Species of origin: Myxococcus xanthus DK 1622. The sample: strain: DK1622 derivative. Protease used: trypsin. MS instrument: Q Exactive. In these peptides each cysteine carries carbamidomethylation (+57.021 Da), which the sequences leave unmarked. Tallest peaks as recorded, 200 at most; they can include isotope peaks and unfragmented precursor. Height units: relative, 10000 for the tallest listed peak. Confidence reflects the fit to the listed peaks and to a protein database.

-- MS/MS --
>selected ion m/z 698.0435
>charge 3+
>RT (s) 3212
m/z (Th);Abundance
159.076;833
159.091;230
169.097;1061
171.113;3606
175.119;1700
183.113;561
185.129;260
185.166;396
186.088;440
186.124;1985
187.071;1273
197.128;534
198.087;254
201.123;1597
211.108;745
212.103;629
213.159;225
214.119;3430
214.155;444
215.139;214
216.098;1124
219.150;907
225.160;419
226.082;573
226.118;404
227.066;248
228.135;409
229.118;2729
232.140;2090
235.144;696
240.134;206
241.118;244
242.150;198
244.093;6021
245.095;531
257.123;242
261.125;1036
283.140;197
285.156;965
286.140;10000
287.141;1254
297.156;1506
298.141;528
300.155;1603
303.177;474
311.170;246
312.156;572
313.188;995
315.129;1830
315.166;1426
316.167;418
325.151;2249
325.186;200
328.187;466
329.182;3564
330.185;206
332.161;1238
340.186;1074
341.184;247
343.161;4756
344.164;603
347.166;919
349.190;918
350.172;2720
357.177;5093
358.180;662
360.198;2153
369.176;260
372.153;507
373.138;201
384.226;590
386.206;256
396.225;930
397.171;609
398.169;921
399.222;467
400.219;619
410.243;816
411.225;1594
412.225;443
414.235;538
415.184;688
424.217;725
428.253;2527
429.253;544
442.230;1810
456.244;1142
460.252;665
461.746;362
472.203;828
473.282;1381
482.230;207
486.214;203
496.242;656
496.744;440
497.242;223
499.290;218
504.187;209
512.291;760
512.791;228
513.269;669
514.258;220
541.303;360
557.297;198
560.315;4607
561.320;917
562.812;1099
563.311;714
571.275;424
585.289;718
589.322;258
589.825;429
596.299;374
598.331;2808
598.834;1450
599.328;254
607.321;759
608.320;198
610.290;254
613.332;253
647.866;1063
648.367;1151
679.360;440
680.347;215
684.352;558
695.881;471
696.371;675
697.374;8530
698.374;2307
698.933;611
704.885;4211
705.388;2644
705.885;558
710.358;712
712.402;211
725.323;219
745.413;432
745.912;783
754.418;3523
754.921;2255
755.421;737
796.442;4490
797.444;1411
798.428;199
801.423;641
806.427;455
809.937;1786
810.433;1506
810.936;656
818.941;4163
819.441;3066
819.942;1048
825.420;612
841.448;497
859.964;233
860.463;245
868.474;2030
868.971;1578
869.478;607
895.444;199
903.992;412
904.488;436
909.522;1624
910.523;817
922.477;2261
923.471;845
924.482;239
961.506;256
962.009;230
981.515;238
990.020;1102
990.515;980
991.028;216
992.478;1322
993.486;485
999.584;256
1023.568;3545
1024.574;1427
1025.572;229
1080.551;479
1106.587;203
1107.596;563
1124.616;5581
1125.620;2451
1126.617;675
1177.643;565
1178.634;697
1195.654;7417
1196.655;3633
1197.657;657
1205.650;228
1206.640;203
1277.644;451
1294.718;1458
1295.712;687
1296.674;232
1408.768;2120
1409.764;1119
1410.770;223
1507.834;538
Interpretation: LGDAVEVNVATNLVHSLGQR
Est. probability: 0.99
Modifications: none; Precursor mass error: +0.7 ppm; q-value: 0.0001; Source protein: TonB-dependent receptor (MXAN_4746, Q1D365); Protein positions: 351-370; Residues whose order the peaks leave open: none
Annotation:
175.12 y1
303.18 y2
360.20 y3
473.28 y4
560.32 y5
349.19 y6(2+)
796.44 y7
909.52 y8
1023.57 y9
512.29 y9(2+)
1124.62 y10
562.81 y10(2+)
1195.65 y11
598.33 y11(2+)
1294.72 y12
647.87 y12(2+)
1408.77 y13
704.89 y13(2+)
1507.83 y14
754.42 y14(2+)
818.94 y15(2+)
868.47 y16(2+)
903.99 y17(2+)
961.51 y18(2+)
990.02 y19(2+)
171.11 b2
286.14 b3
357.18 b4
456.24 b5
585.29 b6
684.35 b7
1296.67 b13
679.36 y6-18
680.35 y6-17
340.19 y6-18(2+)
1107.60 y10-17
1177.64 y11-18
1178.63 y11-17
589.32 y11-18(2+)
695.88 y13-18(2+)
696.37 y13-17(2+)
745.41 y14-18(2+)
745.91 y14-17(2+)
809.94 y15-18(2+)
859.96 y16-17(2+)
801.42 b16-18(2+)
329.18 a4
428.25 a5
159.08 internal DA-28
183.11 internal SL-18
185.17 internal LV-28
186.09 internal GQ
186.12 internal VN-28
187.07 internal DA
198.09 internal TN-18
201.12 internal SL
211.11 internal VE-18
213.16 internal LV
214.12 internal VN
216.10 internal TN
228.14 internal NL
229.12 internal VE
244.09 internal GDA
285.16 internal NVA
300.16 internal AVE
313.19 internal VNV
325.15 internal EVN-18
328.19 internal VEV
343.16 internal EVN
384.23 internal VNVA
386.21 internal NVAT
399.22 internal AVEV
400.22 internal ATNL
415.18 internal DAVE
442.23 internal VEVN
245.10 internal GDA iso1
287.14 b3 iso1
330.19 a4 iso1
344.16 internal EVN iso1
358.18 b4 iso1
429.25 a5 iso1
512.79 y9(2+) iso1
561.32 y5 iso1
563.31 y10(2+) iso1
598.83 y11(2+) iso1
648.37 y12(2+) iso1
705.39 y13(2+) iso1
705.89 y13(2+) iso2
754.92 y14(2+) iso1
755.42 y14(2+) iso2
797.44 y7 iso1
810.43 y15-18(2+) iso1
810.94 y15-18(2+) iso2
819.44 y15(2+) iso1
819.94 y15(2+) iso2
860.46 y16-17(2+) iso1
868.97 y16(2+) iso1
869.48 y16(2+) iso2
904.49 y17(2+) iso1
910.52 y8 iso1
962.01 y18(2+) iso1
990.52 y19(2+) iso1
1024.57 y9 iso1
1025.57 y9 iso2
1125.62 y10 iso1
1126.62 y10 iso2
1196.66 y11 iso1
1197.66 y11 iso2
1295.71 y12 iso1
1409.76 y13 iso1
1410.77 y13 iso2